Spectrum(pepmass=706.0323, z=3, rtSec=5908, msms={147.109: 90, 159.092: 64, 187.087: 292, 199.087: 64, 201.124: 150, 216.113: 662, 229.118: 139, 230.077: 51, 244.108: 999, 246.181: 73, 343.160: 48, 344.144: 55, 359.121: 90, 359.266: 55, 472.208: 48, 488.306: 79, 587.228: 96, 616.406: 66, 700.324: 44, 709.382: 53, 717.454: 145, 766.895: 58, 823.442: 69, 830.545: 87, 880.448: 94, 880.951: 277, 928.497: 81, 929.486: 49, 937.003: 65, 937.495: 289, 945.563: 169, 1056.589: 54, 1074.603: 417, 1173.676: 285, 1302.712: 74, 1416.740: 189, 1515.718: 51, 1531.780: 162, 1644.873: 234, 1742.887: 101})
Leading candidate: GWLDLDNEVEDITKELVK - 0.99
Modified residues: none; Calculated mass: 2115.0736 Da; Precursor error: +0.7 ppm; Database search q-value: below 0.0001; From protein: Alkaline phosphatase (SMACR_01952, A0A8S8ZLL2); Residues: 534-551; Protein's organism: Sordaria macrospora; Observed mass: 2115.075 Da; Order not shown by the fragments: G1-W2, V17-K18
Labelled peaks:
imm W 159.092
int. LD-CO 201.124
a2 216.113
int. LD 229.118
int. DN 230.077
b2 244.108
y2 246.181
int. LDN 343.160
int. DLD 344.144
int. DNE 359.121
y3 359.266
int. LDNE 472.208
y4 488.306
y5 616.406
b6 700.324
y6 717.454
y7 830.545
y15++ 880.448
y16-NH3++ 928.497
y16++ 937.003
y8 945.563
y9-H2O 1056.589
y9 1074.603
y10 1173.676
y11 1302.712
y12 1416.740
y13 1531.780
y14 1644.873
y15-NH3 1742.887

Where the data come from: Material from Sordaria macrospora was analysed. Sample details: strain: R19027 (wild type); genotype: wild type; genome: PRJNA391581; material: mycelium; time: 7 days; medium: BMM liquid medium; method: trypsin digestion, pH 8. Digestion was done with trypsin.